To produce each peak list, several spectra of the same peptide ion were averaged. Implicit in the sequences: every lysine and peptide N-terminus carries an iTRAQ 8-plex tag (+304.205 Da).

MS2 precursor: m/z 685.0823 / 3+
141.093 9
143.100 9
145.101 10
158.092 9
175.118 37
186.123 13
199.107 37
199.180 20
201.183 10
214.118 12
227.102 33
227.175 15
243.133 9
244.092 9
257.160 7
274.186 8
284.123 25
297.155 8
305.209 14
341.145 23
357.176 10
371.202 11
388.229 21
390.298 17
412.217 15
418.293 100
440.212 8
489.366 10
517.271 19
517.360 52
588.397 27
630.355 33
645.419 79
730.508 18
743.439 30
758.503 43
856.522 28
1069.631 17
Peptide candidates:
* LVAGLPEGGVLLLENVR (0.99)
Calculated monoisotopic mass: 2052.2250 Da
Species: Arabidopsis thaliana
Peak assignments: 158.092 [y_1-NH3], 175.118 [y_1], 186.123 [internal NV-CO], 199.107 [internal PE-CO], 199.180 [internal LL-CO], 214.118 [internal NV], 227.102 [internal PE], 227.175 [internal LL], 243.133 [internal LE], 244.092 [internal EN], 257.160 [y_2-NH3], 274.186 [y_2], 284.123 [internal PEG], 305.209 [cleaved tag], 341.145 [internal PEGG], 357.176 [internal LEN], 371.202 [y_3-NH3], 388.229 [y_3], 390.298 [a_1], 418.293 [b_1], 440.212 [internal PEGGV], 489.366 [a_2], 517.271 [y_4], 517.360 [b_2], 588.397 [b_3], 630.355 [y_5], 645.419 [b_4], 730.508 [a_5], 743.439 [y_6], 758.503 [b_5], 856.522 [y_7], 1069.631 [y_10]

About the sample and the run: The analysed material came from Arabidopsis thaliana. Fragmentation was carried out by HCD.